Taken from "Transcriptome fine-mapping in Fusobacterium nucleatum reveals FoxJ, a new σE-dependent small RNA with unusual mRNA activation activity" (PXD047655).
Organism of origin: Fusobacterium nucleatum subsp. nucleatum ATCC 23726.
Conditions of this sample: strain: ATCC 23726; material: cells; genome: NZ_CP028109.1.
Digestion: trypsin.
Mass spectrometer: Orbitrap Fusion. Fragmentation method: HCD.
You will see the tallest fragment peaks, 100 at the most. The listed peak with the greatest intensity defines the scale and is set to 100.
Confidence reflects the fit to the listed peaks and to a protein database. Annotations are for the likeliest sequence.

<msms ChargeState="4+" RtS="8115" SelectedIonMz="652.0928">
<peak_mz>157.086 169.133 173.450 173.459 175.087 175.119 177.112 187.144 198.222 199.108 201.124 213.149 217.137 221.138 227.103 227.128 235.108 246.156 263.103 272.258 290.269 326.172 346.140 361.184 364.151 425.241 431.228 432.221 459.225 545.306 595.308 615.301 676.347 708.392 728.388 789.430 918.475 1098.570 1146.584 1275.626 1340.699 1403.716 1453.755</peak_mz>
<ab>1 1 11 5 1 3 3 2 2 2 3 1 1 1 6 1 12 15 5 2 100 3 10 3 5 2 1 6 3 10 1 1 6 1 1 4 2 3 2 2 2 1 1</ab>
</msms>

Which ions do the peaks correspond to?
y2 246.156
a2 235.108
y5 545.306
b3-H2O 346.140
y4 432.221
y6 676.347
b2 263.103
b3 364.151
y7 789.430
b4-H2O 459.225
int PEV 326.172
y1 175.119
y3 361.184
y8 918.475
y11 1275.626
int PEVV 425.241
y10 1146.584
y12 1403.716

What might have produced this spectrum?
DFTIPEVVTSIKEDIELMLADAR
Confidence: very strong
Not ruled out: none found

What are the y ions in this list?
y1, y2, y3, y4, y5, y6, y7, y8, y10, y11 and y12.

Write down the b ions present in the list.
b2 and b3.

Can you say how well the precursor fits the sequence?
The theoretical m/z is 652.0912, which gives an error of +2.5 ppm.

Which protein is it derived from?
Ferritin-like protein (HMPREF0397_0956, D5RCM1), residues 85 to 107.